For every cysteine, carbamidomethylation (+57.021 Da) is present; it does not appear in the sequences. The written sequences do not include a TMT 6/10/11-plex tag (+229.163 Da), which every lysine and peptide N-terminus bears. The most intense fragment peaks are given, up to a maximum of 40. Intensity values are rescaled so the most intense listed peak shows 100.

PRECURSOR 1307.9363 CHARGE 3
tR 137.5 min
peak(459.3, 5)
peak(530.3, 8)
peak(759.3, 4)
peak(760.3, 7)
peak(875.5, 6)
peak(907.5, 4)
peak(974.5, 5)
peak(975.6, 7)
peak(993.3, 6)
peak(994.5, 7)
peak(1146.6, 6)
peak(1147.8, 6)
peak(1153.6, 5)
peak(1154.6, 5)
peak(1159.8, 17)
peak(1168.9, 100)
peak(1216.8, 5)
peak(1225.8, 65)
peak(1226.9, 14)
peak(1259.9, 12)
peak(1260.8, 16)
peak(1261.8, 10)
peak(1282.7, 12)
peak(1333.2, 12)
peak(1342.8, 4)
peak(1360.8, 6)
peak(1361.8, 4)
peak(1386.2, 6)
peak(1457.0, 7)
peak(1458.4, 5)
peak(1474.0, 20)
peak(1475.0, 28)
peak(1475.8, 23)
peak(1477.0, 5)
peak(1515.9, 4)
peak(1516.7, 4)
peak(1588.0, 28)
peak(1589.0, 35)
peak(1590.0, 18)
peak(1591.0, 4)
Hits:
  GITASTDVGDITLNPCGTMTGDSQFCSFNDAGVQR (confidence 0.90)
Modifications: only the fixed ones | Matched intensity: 29% | Backbone bonds with an ion: 10 of 34 | From protein: Autophagy-related protein 27 (PAPYR_838, A0ABQ8V154) | Residues: 35-69
Fragment annotation:
y4 459.3
y5 530.3
y7 759.3
y10 1153.6
y27²⁺ 1475.0
b7 875.5
b8 974.5
b11 1259.9
b12 1360.8
b13 1474.0
b14 1588.0
y9-H2O 975.6
y11-H2O 1282.7
b12-H2O 1342.8
y10+i 1154.6
b12+i 1361.8

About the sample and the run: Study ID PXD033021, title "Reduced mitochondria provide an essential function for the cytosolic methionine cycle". Source organism: Paratrimastix pyriformis. Recorded for this sample: material: cells; tmt channels: differential centrifugation subcellular fractions (LOPIT). Digestion: trypsin. Recorded with CID fragmentation (instrument: Orbitrap Fusion). Expect fragment mass errors of up to 0.5 m/z.